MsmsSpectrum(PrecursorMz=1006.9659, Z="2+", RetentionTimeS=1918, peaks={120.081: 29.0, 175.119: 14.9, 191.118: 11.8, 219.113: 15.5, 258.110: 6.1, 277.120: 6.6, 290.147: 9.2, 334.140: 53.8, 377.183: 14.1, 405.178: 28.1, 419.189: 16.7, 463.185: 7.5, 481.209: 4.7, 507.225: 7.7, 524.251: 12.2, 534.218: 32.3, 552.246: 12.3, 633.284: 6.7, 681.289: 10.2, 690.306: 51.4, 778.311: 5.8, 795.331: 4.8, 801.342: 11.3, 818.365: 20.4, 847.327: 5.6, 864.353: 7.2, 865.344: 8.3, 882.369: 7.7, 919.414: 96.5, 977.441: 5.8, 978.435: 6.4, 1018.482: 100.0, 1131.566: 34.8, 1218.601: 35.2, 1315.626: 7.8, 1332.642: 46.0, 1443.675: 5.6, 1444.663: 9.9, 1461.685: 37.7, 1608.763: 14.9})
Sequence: FADAFENSIVTQGVDEDR
ID confidence: almost certain
Modifications: none
Formula: C86H129N23O33
Mass error: +2.4 ppm
Matched intensity: 97%
Protein's organism: Methanococcus maripaludis
Matched peaks: 1018.482 is y9; 919.414 is y8; 334.140 is b3; 690.306 is y6; 1332.642 is y12; 1461.685 is y13; 1218.601 is y11; 1131.566 is y10; 534.218 is y4; 120.081 is Imm-F; 405.178 is b4; 818.365 is y7; 419.189 is y3; 219.113 is b2; 175.119 is y1; 1608.763 is y14; 377.183 is a4; 552.246 is b5; 524.251 is a5; 191.118 is a2; 801.342 is y7-NH3; 681.289 is b6; 1444.663 is y13-NH3; 290.147 is y2; 865.344 is b8-NH3; 1315.626 is y12-NH3; 882.369 is b8; 463.185 is internal DAFE; 864.353 is b8-H2O; 633.284 is y5; 277.120 is internal FE; 258.110 is internal ADA; 977.441 is b9-H2O; 778.311 is b7-NH3; 1443.675 is y13-H2O; 795.331 is b7

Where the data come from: The study covers Nitratidesulfovibrio vulgaris str. Hildenborough and Methanococcus maripaludis S2. Sample details: treatment: monoculture; material: whole cells; medium: CCMA medium, anaerobic, 37 °C; time: stationary phase. The digestion used trypsin. How were the spectra acquired? On Orbitrap Exploris 480, using HCD.